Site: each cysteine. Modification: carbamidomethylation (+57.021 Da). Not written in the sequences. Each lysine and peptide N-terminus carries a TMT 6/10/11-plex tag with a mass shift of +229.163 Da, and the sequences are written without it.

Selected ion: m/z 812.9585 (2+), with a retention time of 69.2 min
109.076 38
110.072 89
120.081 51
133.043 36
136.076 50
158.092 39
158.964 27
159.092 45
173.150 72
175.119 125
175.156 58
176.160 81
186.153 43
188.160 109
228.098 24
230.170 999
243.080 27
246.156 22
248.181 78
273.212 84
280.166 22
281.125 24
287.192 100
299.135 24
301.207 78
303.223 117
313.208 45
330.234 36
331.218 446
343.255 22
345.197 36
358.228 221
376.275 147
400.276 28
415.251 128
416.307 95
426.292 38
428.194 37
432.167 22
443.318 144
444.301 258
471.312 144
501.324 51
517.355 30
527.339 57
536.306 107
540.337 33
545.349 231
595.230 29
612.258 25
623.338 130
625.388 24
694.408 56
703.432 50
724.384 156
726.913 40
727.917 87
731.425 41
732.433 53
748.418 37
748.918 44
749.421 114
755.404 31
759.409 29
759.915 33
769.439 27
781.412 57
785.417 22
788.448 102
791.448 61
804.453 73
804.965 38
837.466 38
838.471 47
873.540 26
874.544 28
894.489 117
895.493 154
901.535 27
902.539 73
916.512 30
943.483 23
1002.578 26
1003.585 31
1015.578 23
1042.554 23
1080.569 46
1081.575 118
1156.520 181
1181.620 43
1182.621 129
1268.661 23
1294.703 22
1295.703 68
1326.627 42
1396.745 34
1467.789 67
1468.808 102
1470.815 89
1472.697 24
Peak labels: 133.043 -> Imm-C(cam), 159.092 -> Imm-W, 230.170 -> tag ion, 303.223 -> a_1, 331.218 -> b_1, 376.275 -> y_1, 416.307 -> a_2, 426.292 -> b_2-18, 444.301 -> b_2, 517.355 -> a_3, 527.339 -> b_3-18, 536.306 -> y_2, 545.349 -> b_3, 623.338 -> y_3, 703.432 -> a_4, 724.384 -> y_4, 731.425 -> b_4, 788.448 -> b_5, 804.453 -> p-17(2+), 837.466 -> y_5, 873.540 -> a_6, 874.544 -> a_6 M+1, 894.489 -> y_6, 901.535 -> b_6, 1002.578 -> b_7, 1003.585 -> b_7 M+1, 1080.569 -> y_7, 1181.620 -> y_8, 1294.703 -> y_9
Assignment: TITWGITSCK
Confidence: 99%
Modified residues: only the fixed ones | Chemical formula: C67[13C]8H123N15[15N]2O20S | Backbone bonds with an ion: 9 of 9 | Species: Mus musculus | Measured neutral mass: 1623.902 Da | Order taken from the database: none

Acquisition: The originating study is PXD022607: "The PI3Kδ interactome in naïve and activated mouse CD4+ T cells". Organism(s): Mus musculus. The sample: material: CD4+ T cell blasts; extract: streptavidin affinity purification; mixed: p110δ-AviTag vs control pull-down, unstimulated vs TCR-stimulated. The peptides result from digestion with trypsin. MS2 spectra: HCD, acquired on Q Exactive Plus.